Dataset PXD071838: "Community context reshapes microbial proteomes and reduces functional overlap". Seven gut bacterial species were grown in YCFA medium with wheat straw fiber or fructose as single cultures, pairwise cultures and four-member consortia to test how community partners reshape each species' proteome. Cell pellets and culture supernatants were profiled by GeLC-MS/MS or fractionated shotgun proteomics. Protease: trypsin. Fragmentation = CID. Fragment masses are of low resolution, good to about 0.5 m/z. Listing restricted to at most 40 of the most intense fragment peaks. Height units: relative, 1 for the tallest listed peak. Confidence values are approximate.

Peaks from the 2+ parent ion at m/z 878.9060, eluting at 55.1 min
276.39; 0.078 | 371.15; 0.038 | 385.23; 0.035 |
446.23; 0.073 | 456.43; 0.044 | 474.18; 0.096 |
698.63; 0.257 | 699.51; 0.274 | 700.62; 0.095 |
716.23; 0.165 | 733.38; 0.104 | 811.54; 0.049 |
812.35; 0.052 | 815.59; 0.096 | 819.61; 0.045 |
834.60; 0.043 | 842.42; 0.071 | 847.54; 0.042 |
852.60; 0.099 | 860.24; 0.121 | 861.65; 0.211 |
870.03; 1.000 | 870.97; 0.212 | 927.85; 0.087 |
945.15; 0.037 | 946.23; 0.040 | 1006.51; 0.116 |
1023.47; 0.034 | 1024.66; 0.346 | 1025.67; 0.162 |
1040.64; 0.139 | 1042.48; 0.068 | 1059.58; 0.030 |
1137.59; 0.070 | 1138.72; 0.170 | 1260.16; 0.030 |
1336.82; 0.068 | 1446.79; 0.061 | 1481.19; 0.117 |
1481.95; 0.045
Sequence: QM(ox)GSAQNPDIFFQTR at M+1 (possible) / QM(ox)GSAQNPDIFFQ(deam)TR (unlikely)
A deamidated peptide is hard to tell from a heavier isotope of the unmodified one.
Fragment assignments (first sequence):
474.18,b(5)-NH3
698.63,y(5)
733.38,b(7)
811.54,y(6)
812.35,b(8)-H2O
1040.64,b(10)-H2O
1137.59,y(9)
1336.82,y(11)